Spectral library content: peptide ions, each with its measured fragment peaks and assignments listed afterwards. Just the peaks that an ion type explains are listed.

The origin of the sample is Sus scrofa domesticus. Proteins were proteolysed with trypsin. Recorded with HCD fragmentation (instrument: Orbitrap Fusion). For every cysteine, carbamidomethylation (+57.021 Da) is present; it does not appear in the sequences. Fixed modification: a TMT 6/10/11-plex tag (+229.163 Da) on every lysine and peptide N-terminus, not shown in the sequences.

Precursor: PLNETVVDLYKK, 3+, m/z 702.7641
- {230.170, 999} = intact tag
- {505.344, 707} = y4++
- {376.275, 313} = y1
- {1097.601, 299} = b8
- {683.392, 186} = b4
- {784.440, 181} = b5
- {883.508, 147} = b6
- {554.349, 145} = b3
- {440.307, 136} = b2
- {1124.706, 134} = y5
- {896.595, 130} = y3
- {733.533, 130} = y2
- {1009.680, 125} = y4
- {1223.773, 124} = y6
- {697.091, 111} = prec-NH3+++
- {833.992, 107} = y10++
- {412.312, 95} = a2
- {712.448, 90} = y8++
- {866.507, 80} = b11++ 13C
- {448.802, 76} = y3++
- {562.858, 75} = y5++
- {982.574, 74} = b7
- {612.391, 71} = y6++
- {866.006, 68} = b11++
- {766.428, 65} = b5-H2O
- {136.075, 60} = imm. Y
- {655.397, 49} = a4
- {776.970, 46} = y9++
- {1210.685, 41} = b9
- {890.529, 40} = y11++
- {661.927, 40} = y7++
- {696.761, 39} = prec-H2O+++
- {367.270, 38} = y2++
- {1322.844, 38} = y7
- {756.445, 36} = a5
- {244.092, 30} = int. NE
- {526.355, 29} = a3
Certainty: 0.99